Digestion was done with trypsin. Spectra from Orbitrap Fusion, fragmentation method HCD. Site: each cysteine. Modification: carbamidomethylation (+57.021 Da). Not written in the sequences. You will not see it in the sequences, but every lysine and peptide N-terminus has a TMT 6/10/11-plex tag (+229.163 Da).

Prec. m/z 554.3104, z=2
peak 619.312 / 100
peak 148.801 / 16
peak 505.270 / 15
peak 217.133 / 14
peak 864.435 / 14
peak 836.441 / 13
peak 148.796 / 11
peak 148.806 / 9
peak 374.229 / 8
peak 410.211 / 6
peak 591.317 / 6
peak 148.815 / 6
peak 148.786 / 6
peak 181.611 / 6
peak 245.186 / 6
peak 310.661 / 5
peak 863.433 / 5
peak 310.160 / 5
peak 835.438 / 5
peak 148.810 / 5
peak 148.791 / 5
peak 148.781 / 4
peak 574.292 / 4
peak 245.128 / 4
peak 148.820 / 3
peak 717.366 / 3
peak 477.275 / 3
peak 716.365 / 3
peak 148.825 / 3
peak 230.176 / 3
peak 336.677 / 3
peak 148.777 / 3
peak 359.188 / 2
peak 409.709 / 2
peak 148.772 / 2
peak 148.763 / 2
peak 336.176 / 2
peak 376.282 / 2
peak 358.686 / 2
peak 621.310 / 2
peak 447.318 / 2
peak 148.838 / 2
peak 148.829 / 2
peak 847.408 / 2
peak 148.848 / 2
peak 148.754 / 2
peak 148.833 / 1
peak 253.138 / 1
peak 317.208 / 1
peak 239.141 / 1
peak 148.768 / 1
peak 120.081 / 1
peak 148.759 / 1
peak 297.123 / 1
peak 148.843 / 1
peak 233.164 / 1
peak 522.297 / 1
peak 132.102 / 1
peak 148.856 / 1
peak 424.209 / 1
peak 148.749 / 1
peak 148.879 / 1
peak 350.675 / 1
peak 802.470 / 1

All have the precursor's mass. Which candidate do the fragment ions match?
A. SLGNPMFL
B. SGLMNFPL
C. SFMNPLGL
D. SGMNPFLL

D.

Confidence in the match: 0.99
Peak labels: 120.081: F immonium, 132.102: y1, 217.133: internal PF-CO, 245.128: internal PF, 245.186: y2, 317.208: b1, 374.229: b2, 477.275: a3, 505.270: b3, 591.317: a4, 619.312: b4, 716.365: b5, 717.366: y6-NH3, 835.438: a6, 863.433: b6